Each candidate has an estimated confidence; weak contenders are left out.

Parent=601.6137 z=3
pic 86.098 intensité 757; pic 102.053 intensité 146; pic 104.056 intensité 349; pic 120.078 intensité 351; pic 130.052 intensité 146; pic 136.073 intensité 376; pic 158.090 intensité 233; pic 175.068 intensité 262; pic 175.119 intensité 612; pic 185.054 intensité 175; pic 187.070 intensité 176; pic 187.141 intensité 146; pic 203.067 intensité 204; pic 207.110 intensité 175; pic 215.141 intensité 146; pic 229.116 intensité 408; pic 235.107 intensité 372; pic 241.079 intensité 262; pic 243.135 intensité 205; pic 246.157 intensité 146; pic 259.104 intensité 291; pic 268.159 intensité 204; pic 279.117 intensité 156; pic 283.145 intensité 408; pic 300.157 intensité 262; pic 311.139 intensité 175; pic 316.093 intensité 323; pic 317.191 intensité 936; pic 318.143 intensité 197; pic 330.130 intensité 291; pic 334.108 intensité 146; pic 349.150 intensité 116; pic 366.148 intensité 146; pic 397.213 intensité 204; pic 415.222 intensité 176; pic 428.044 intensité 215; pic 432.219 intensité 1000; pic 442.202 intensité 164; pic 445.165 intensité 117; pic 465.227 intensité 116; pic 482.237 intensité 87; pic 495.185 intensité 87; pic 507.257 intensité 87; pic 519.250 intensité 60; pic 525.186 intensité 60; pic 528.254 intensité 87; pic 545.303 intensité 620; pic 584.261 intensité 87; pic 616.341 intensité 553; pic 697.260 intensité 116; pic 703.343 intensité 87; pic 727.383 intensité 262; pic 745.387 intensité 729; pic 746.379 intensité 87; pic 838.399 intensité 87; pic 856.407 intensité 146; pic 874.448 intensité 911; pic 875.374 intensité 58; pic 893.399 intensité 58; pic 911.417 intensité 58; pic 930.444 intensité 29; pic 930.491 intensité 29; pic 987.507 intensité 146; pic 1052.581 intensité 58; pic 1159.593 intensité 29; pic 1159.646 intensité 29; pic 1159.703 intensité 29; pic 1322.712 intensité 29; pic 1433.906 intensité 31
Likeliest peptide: DSMFYATLEEAIDAAR (99%)
Mods: none
Theoretical neutral mass: 1801.8193 Da
Bonds covered: 11 of 15
Stretches of unproven order: D1-S2, F4-Y5, A6-T7, L8-E9
Assigned peaks: L/I immonium (86.10); E immonium (102.05); M immonium (104.06); F immonium (120.08); y1-NH3 (158.09); a2 (175.07); y1 (175.12); b2-H2O (185.05); internal DA (187.07); internal TL-CO (187.14); b2 (203.07); internal YA-CO (207.11); internal TL (215.14); internal ID (229.12); internal YA (235.11); internal LE (243.14); y2 (246.16); internal MF (279.12); internal FY-CO (283.15); internal AID (300.16); internal FY (311.14); b3-H2O (316.09); y3 (317.19); internal EEA (330.13); b3 (334.11); internal SMF (366.15); internal ATLE (415.22); y4 (432.22); y5 (545.30); y6 (616.34); b6-H2O (697.26); y7-H2O (727.38); y7 (745.39); y7 13C (746.38); y8-H2O (856.41); y9 (987.51); y11 (1159.59)

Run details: Digestion enzyme: trypsin.